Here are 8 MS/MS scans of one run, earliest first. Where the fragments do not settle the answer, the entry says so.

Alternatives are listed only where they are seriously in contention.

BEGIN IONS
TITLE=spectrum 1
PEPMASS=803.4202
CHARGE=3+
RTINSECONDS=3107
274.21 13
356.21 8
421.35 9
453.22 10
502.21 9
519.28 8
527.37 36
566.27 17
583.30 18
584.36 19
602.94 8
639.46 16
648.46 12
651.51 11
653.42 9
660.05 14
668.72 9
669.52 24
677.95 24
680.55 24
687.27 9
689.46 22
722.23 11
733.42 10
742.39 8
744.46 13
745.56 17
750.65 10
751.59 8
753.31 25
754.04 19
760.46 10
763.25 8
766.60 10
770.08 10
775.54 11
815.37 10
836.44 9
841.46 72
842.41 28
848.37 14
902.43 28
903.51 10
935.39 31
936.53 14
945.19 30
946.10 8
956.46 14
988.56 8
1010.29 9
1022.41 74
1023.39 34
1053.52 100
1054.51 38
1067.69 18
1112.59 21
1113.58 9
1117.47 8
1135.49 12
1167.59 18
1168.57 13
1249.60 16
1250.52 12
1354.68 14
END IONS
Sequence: KTTTSPAQSPIQNPDPNQIDVR selected as M+1
Confidence: 90%
Modified residues: none
Formula: C101H167N31O37
Protein match: PB1 domain-containing protein (mhp683, Q5ZZM4)
Order not shown by the fragments: K1-T4, P6-A7, P10-I11, N17-I19
Peak annotations: {"y9": 1053.52, "y7": 841.46, "y9 isotope": 1054.51, "y9 2+": 527.37, "y17 2+": 945.19, "b9": 902.43, "y7 isotope": 842.41, "y13 2+": 753.31, "b13 2+": 677.95, "b11": 1112.59, "y10 2+": 584.36, "y10": 1167.59, "b20 2+": 1067.69, "y11-H2O 2+": 639.46, "y8": 956.46, "b13": 1354.68, "y2": 274.21, "y6": 744.46, "y10 isotope": 1168.57, "y11 2+": 648.46, "b8": 815.37, "b9 isotope": 903.51, "y7 2+": 421.35, "b11 isotope": 1113.58, "b7": 687.27, "b19 2+": 1010.29, "y4 or b5-NH3": 502.21, "b5": 519.28, "y18 2+": 988.56, "b21 2+": 1117.47}

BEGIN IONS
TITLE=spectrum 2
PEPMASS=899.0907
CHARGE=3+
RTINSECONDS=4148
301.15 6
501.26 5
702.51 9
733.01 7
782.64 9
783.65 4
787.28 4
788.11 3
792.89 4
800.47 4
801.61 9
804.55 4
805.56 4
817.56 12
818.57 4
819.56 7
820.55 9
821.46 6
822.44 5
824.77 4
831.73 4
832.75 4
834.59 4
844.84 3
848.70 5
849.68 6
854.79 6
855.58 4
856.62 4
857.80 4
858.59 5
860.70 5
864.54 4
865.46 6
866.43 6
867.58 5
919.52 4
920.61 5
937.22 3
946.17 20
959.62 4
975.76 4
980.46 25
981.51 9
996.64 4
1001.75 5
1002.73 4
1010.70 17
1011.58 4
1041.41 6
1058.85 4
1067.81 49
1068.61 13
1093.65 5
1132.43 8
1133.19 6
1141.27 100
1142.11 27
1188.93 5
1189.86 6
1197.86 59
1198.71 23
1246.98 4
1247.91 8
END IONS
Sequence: SNVIFNEDPDVNKEIYDNSPEQK selected as M+1
Confidence: 90%
Alternative assignments: SNVIFN[+0.9840]EDPDVNKEIYDNSPEQK (confidence 5%)
A deamidated peptide is hard to tell from a heavier isotope of the unmodified one.
Modified residues: none
Formula: C116H176N30O44
Protein match: DNA methylase N-4/N-6 domain-containing protein (mhp400, Q600Q5)
Order not shown by the fragments: S1-V3, P9-D10, N12-E14, N18-S19, P20-K23
Peak annotations for the leading candidate: {"y19 2+": 1141.27, "y20 2+": 1197.86, "y18 2+": 1067.81, "y8": 980.46, "y16 2+": 946.17, "y17 2+": 1010.70, "y7": 817.56, "y13 2+": 782.64, "b14 2+": 801.61, "y8 isotope": 981.51, "y6": 702.51, "y12 2+": 733.01, "b3": 301.15, "y4": 501.26, "y9": 1093.65, "y7 isotope": 818.57, "b8": 919.52, "y7-NH3": 800.47, "b7": 804.55}

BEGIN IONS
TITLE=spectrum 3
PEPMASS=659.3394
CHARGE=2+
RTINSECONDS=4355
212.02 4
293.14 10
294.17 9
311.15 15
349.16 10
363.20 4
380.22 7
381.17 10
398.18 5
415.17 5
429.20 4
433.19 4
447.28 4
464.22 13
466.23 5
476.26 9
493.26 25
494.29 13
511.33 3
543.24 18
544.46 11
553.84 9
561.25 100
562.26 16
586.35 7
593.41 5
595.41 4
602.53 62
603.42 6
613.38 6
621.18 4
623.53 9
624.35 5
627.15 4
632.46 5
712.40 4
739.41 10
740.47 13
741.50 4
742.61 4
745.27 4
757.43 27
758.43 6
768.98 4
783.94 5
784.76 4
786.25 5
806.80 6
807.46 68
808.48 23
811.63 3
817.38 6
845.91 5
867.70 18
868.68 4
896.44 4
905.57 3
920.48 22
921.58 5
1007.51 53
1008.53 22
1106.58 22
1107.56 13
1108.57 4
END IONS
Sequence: NPVSLFVPN[+0.9840]SDK
Confidence: 95%
Modified residues: deamidation on N9
Formula: C59H92N14O20
Protein match: Large ribosomal subunit protein uL3 (rplC, Q601L5)
Order not shown by the fragments: F6-V7, S10-K12
Peak annotations: {"y5": 561.25, "y7": 807.46, "y11 2+": 602.53, "y9": 1007.51, "b7": 757.43, "b5-H2O": 493.26, "y7 isotope": 808.48, "y9 isotope": 1008.53, "y8": 920.48, "y10": 1106.58, "y5-H2O": 543.24, "y5 isotope": 562.26, "b3": 311.15, "b7-NH3": 740.47, "y4": 464.22, "y10 isotope": 1107.56, "b4-NH3": 381.17, "y3": 349.16, "b3-H2O": 293.14, "b7-H2O": 739.41, "y10 2+": 553.84, "b4-H2O": 380.22, "b7 isotope": 758.43, "y8 isotope": 921.58, "b4": 398.18, "b7-NH3 isotope": 741.50, "b2": 212.02, "y4-NH3": 447.28, "b5": 511.33}

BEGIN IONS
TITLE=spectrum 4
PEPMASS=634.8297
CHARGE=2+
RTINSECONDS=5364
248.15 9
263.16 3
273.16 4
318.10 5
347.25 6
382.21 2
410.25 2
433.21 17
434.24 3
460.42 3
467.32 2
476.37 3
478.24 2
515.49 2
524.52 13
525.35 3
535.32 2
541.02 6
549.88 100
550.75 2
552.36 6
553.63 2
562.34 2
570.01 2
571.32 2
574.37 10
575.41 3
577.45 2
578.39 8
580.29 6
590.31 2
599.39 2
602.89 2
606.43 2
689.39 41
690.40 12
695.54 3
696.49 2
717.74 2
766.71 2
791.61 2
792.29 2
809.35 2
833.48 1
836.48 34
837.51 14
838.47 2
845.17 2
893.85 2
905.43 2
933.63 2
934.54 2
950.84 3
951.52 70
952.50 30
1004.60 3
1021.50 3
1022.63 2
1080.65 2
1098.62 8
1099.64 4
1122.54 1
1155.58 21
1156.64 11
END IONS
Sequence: IGFN[+0.9840]FDNLVTK
Confidence: 99%
Modified residues: deamidation on N4
Formula: C59H89N13O18
Protein match: transketolase (tktA, Q600M4)
Order not shown by the fragments: none
Peak annotations: {"y9 2+": 549.88, "y8": 951.52, "y6": 689.39, "y7": 836.48, "y8 isotope": 952.50, "y10": 1155.58, "b4": 433.21, "y7 isotope": 837.51, "y6 isotope": 690.40, "y10 isotope": 1156.64, "y5": 574.37, "y2": 248.15, "y10 2+": 578.39, "y9": 1098.62, "b5": 580.29, "y3": 347.25, "a5": 552.36, "b3": 318.10, "y9 isotope": 1099.64, "y4": 460.42, "y5 isotope": 575.41, "b9-NH3": 1004.60, "y8 2+": 476.37, "b9": 1021.50, "b4 isotope": 434.24, "b7": 809.35, "b8-NH3": 905.43, "b9 isotope": 1022.63, "b10": 1122.54}

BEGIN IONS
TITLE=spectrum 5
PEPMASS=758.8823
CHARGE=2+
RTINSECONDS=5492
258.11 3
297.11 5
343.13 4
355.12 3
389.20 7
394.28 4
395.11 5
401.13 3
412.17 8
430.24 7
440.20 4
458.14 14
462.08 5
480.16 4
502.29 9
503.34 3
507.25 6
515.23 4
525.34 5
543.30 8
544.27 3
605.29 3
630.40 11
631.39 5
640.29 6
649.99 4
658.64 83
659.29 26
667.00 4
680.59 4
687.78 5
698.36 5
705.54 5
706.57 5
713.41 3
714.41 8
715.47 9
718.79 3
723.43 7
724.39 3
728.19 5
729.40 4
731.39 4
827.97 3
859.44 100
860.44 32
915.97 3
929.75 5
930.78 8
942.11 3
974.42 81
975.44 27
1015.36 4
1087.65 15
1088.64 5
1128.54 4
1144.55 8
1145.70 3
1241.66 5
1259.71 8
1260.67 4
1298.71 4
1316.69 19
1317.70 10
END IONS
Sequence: SLGN[+0.9840]GLDPMEIIEK
Confidence: 98%
Modified residues: deamidation on N4
Formula: C65H109N15O24S
Protein match: Valine--tRNA ligase (valS, Q5ZZL4)
Order not shown by the fragments: P8-E10, I12-K14
Peak annotations: {"y7": 859.44, "y8": 974.42, "y7 isotope": 860.44, "y8 isotope": 975.44, "y12 2+": 659.29, "y12": 1316.69, "y9": 1087.65, "y11 2+ or a7": 630.40, "y12 isotope": 1317.70, "y4": 502.29, "y13 2+": 715.47, "y10": 1144.55, "y11": 1259.71, "b6": 543.30, "b5-H2O": 412.17, "b5": 430.24, "y3": 389.20, "b7-H2O": 640.29, "b6-H2O": 525.34, "y9 isotope": 1088.64, "b10": 1015.36, "y12-H2O": 1298.71, "a6": 515.23, "y11 isotope": 1260.67, "b11": 1128.54, "y10 isotope": 1145.70, "y4 isotope": 503.34, "b4-H2O": 355.12}

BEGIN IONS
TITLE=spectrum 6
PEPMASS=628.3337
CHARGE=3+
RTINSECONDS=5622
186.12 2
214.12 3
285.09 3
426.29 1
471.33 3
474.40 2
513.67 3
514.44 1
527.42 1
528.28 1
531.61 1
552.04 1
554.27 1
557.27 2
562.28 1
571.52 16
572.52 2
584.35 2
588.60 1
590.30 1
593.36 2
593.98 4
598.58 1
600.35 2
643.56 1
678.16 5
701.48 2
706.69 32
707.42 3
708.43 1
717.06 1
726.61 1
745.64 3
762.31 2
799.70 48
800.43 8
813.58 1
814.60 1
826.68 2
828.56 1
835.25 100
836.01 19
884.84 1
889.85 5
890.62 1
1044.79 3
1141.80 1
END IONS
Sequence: NVAWGPDAITLEHFALK selected as M+1
Confidence: 90%
Modified residues: none
Formula: C88H132N22O24
Protein match: PDxFFG protein (mhp165, Q601N7)
Order not shown by the fragments: N1-V2, P6-D7, A8-T10, L11-K17
Peak annotations: {"y15 2+": 835.25, "y14 2+": 799.70, "y13 2+": 706.69, "y10 2+": 571.52, "y12 2+": 678.16, "b2": 214.12, "b3": 285.09, "b10 2+": 513.67, "a2": 186.12}

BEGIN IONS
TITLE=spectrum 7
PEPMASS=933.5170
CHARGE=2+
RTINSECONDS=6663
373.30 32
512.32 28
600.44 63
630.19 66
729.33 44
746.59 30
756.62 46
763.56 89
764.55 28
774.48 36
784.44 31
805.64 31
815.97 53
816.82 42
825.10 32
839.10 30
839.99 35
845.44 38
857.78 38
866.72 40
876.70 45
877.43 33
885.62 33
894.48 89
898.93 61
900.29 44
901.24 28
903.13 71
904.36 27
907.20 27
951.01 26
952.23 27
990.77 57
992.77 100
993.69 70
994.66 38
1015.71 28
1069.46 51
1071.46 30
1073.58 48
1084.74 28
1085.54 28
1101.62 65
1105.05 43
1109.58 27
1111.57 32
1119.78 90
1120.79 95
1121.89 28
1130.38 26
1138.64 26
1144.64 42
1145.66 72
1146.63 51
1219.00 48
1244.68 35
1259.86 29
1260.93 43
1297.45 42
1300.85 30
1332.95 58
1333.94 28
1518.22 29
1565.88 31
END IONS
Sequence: AYLGQNVENIYNLLLK selected as M+1
Confidence: 99%
Modified residues: none
Formula: C86H137N21O25
Order not shown by the fragments: A1-Q5, N12-L13, L14-K16
Peak annotations: {"y9": 1119.78, "y6": 763.56, "y5": 600.44, "y11": 1332.95, "y8": 990.77, "y10": 1219.00, "y7": 876.70, "y3": 373.30, "b7": 746.59, "y11 isotope": 1333.94, "y6 isotope": 764.55, "b10-H2O": 1084.74}

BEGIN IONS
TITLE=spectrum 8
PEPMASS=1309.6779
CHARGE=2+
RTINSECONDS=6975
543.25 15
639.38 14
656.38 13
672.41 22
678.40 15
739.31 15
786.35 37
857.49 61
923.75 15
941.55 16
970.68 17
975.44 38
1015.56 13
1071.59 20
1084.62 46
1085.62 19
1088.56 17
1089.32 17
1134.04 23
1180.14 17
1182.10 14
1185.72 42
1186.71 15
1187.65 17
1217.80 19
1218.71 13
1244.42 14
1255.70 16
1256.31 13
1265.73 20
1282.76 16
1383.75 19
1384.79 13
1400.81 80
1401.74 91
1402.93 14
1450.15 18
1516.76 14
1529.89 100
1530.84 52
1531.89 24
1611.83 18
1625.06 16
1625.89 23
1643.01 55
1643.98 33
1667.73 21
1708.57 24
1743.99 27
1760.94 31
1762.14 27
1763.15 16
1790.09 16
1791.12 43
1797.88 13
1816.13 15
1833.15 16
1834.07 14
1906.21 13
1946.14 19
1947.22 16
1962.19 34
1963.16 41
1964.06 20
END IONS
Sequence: DSLNLIGDFLETN[+0.9840]TNLANQNAVLK
Confidence: 45%
Alternative assignments: DSLNLIGDFLETNTNLANQNAVLK selected as M+1 (confidence 20%); DSLNLIGDFLETNTN[+0.9840]LANQNAVLK (confidence 20%)
A deamidated peptide is hard to tell from a heavier isotope of the unmodified one.
Protein match: ABC transporter ATP binding protein (mhp023, Q602C7)
Peak annotations for the leading candidate: {"y13": 1401.74, "y8": 857.49, "y14": 1530.84, "y10": 1084.62, "y16": 1791.12, "y11": 1185.72, "b9": 975.44, "y7": 786.35, "b16-H2O": 1743.99, "y14 isotope": 1531.89, "y15-H2O": 1625.89, "y6": 672.41, "b10-NH3": 1071.59, "y10 isotope": 1085.62, "y13-H2O": 1383.75, "b11": 1217.80, "b10": 1088.56, "y9": 970.68, "b17": 1833.15, "y12-H2O": 1282.76, "b5": 543.25, "y11 isotope": 1186.71, "b17 isotope": 1834.07, "b14-H2O": 1516.76, "y13 isotope": 1402.93, "b6-NH3": 639.38, "y13-H2O isotope": 1384.79, "b6": 656.38, "y17": 1906.21, "b11 isotope": 1218.71}

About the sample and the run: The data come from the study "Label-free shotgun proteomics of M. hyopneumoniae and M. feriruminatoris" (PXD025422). Species listed for the study: Mesomycoplasma hyopneumoniae 232 and Mycoplasma feriruminatoris. Conditions of this sample: strain: 232; material: cells; medium: Hayflick medium without glucose with 0.5% sodium pyruvate; time: 48 h growth. Protease used: trypsin. How were the spectra acquired? On LTQ Orbitrap Velos, using CID. Fragment tolerance: 0.5 m/z.